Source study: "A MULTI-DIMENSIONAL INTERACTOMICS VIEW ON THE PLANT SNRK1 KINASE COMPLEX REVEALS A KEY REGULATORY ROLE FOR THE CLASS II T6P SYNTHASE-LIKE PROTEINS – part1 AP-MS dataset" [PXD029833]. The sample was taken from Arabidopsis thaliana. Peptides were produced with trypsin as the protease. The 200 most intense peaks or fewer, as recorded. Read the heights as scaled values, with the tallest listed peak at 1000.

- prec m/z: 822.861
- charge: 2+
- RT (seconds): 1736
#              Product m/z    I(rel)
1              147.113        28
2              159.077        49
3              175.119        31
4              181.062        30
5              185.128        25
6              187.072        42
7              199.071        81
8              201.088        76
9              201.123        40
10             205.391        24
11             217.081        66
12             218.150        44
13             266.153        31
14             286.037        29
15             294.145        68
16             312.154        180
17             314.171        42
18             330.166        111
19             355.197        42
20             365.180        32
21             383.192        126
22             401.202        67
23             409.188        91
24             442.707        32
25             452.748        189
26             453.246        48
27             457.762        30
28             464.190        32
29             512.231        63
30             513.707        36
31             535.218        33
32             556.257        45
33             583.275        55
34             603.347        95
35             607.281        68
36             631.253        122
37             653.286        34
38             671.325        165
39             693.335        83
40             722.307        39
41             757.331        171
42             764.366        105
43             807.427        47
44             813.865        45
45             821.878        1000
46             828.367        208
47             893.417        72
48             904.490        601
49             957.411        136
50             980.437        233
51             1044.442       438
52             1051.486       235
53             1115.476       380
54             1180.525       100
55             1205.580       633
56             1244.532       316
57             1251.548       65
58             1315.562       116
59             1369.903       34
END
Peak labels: y1 +R 175.12; y3 +SM[Oxidation] 409.19; y4 +F 556.26; y6 +SN 757.33; y7 +A 828.37; y8 +E 957.41; y9 +S 1044.44; y10 +A 1115.48; y11 +E 1244.53; y12 +A 1315.56; b2 +ES 217.08; b3 +L 330.17; b4 +A 401.20; y6-CH4SO 693.34; y7-CH4SO 764.37; y8-CH4SO 893.42; y10-CH4SO 1051.49; y11-CH4SO 1180.53; b2-H2O 199.07; b3-H2O 312.15; b4-H2O 383.19; b5-H2O 512.23; b6-H2O 583.28; prec-H2O^2 813.87; int AS 159.08; int LA 185.13; int AE 201.09; int SL 201.12; int LAE 314.17
Matches:
1) ESLAEASEASNFSM[Oxidation]R (confidence 99%)
PTMs: oxidation on M14
Formula: C66H105N19O28S
Backbone bonds with an ion: 11 of 14
Protein: Probable alpha,alpha-trehalose-phosphate synthase [UDP-forming] 7 (TPS7, Q9LMI0)
Position in protein: 831-845
Taxon: Arabidopsis thaliana
Observed mass: 1643.707 Da
Specificity: one end was not made by the enzyme